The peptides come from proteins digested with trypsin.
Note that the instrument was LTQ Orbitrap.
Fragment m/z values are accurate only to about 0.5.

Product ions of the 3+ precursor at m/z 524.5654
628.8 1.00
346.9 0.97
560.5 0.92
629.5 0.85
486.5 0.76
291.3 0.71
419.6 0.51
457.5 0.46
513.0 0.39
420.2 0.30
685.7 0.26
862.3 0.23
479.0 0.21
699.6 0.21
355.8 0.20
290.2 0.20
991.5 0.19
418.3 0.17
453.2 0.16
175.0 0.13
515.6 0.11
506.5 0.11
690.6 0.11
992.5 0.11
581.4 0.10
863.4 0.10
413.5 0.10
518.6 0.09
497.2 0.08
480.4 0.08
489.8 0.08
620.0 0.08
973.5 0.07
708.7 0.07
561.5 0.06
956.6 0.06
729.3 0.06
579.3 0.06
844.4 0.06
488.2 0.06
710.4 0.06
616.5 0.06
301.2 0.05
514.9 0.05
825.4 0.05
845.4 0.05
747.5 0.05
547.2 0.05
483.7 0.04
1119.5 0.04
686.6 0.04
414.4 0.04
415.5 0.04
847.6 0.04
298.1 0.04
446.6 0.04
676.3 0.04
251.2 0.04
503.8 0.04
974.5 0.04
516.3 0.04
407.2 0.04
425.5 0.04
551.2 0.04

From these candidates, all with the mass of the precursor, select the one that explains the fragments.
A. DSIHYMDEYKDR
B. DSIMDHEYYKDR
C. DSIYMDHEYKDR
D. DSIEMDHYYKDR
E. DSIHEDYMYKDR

A; DSIHYMDEYKDR. b and y ions matched to peaks: 22 for A, 11 for B, 16 for C, 11 for D and 13 for E.

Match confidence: 99%
Interpreted peaks:
m/z 175.0: y_1
m/z 290.2: y_2
m/z 291.3: y_4++
m/z 355.8: y_5++
m/z 413.5: y_6++
m/z 418.3: y_3
m/z 419.6: y_9+++
m/z 453.2: b_4
m/z 457.5: y_10+++
m/z 479.0: y_7++
m/z 486.5: y_11+++
m/z 518.6: precursor-H2O+++
m/z 560.5: y_8++
m/z 581.4: y_4
m/z 628.8: y_9++
m/z 685.7: y_10++
m/z 690.6: b_11-H2O++
m/z 699.6: b_11++
m/z 710.4: y_5
m/z 747.5: b_6
m/z 825.4: y_6
m/z 844.4: b_7-H2O
m/z 862.3: b_7
m/z 863.4: b_7 isotope
m/z 956.6: y_7
m/z 973.5: b_8-H2O
m/z 974.5: b_8-H2O isotope
m/z 991.5: b_8
m/z 992.5: b_8 isotope
m/z 1119.5: y_8